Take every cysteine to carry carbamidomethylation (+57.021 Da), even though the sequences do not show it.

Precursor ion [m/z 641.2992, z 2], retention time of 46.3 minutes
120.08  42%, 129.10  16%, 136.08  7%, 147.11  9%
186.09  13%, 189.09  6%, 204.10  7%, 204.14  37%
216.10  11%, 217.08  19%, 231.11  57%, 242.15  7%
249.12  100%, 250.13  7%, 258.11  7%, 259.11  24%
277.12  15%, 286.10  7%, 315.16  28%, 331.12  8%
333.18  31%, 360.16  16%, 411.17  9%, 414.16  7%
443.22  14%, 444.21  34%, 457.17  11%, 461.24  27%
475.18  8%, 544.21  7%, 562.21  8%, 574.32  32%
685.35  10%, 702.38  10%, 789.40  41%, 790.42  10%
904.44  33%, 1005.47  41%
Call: EFTDSQLQEGK (99%)
Modified residues: none; Molecular formula: C54H84N14O22; Calculated mass: 1280.5885 Da; Precursor error: -3.6 ppm; Matched intensity: 81%; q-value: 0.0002; Precursor neutral mass: 1280.584 Da
Fragment annotation: 147.11: y1; 204.14: y2; 333.18: y3; 461.24: y4; 574.32: y5; 702.38: y6; 789.40: y7; 904.44: y8; 1005.47: y9; 277.12: b2; 129.10: y1-H2O; 315.16: y3-H2O; 443.22: y4-H2O; 444.21: y4-NH3; 685.35: y6-NH3; 259.11: b2-H2O; 360.16: b3-H2O; 475.18: b4-H2O; 562.21: b5-H2O; 249.12: a2; 189.09: int(TD-CO); 216.10: int(SQ); 217.08: int(TD); 242.15: int(QL); 258.11: int(QE); 120.08: immonium F

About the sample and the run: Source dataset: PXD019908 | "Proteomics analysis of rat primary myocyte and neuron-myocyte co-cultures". Species of origin: Rattus norvegicus. The study asks how sympathetic neurons affect cardiomyocyte network dynamics and conduction, using neonatal rat cardiomyocyte monocultures and sympathetic stellate neuron–cardiomyocyte co-cultures. Label-free proteomics compared co-cultures with myocyte monocultures. Only the co-culture runs are in this set. Protein digestion was performed with trypsin. MS instrument: Q Exactive.